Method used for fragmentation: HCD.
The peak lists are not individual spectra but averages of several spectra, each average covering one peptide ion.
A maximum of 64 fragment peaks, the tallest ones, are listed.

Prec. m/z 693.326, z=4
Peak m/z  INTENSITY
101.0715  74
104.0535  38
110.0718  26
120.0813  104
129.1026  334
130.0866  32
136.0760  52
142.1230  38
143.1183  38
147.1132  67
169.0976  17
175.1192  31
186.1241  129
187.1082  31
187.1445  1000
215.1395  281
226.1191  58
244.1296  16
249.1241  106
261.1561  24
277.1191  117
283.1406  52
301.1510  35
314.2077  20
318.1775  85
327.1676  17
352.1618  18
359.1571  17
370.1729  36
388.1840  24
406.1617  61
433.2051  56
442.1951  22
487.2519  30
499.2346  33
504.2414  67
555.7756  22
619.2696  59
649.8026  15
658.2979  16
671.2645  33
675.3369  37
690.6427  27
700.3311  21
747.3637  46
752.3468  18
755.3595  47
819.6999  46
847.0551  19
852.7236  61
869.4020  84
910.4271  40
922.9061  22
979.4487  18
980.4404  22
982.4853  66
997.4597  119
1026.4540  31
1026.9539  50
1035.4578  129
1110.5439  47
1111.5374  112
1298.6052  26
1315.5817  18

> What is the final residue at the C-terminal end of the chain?
Residue: lysine (K).

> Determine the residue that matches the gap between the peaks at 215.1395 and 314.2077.
That is a gap of 99.0682, so it matches valine (V) (residue mass 99.0684).

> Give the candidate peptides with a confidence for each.
TIVSDGKPQTDNDTGMISYKDAN[Deamidated]GNK (confidence 0.99)

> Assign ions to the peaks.
187.1445 [a2], 129.1026 [y1-H2O], 215.1395 [b2], 186.1241 [int. GK], 1035.4578 [y19++], 997.4597 [y9], 318.1775 [y3], 101.0715 [imm. Q], 147.1132 [y1], 504.2414 [y5], 852.7236 [y24+++], 619.2696 [y6], 226.1191 [int. PQ], 433.2051 [y4], 136.0760 [imm. Y], 1026.9539 [y19-NH3++], 1110.5439 [y10], 747.3637 [y7], 819.6999 [y23+++], 910.4271 [y8], 104.0535 [imm. M], 301.1510 [y3-NH3], 499.2346 [y9++], 671.2645 [int. PQTDND], 130.0866 [y1-NH3], 187.1082 [int. VS], 1026.4540 [y19-H2O++], 690.6427 [y19+++], 1298.6052 [y12], 388.1840 [int. SDGK], 261.1561 [y2], 980.4404 [y9-NH3], 555.7756 [y10++], 442.1951 [int. PQTD], 922.9061 [y17++], 700.3311 [y13++], 314.2077 [b3], 979.4487 [y9-H2O], 752.3468 [y21+++], 169.0976 [int. VS-H2O], 327.1676 [int. PQT], 359.1571 [int. VSDG], 244.1296 [y2-NH3], 649.8026 [y12++]

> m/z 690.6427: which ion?
The annotation at m/z 690.6427 is y19+++, which stands for the last 19 residues (PQTDNDTGMISYKDANGNK), charge 3+.

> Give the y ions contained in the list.
y1, y2, y3, y4, y5, y6, y7, y8, y9, y10, y12, y13, y17, y19, y21, y23 and y24.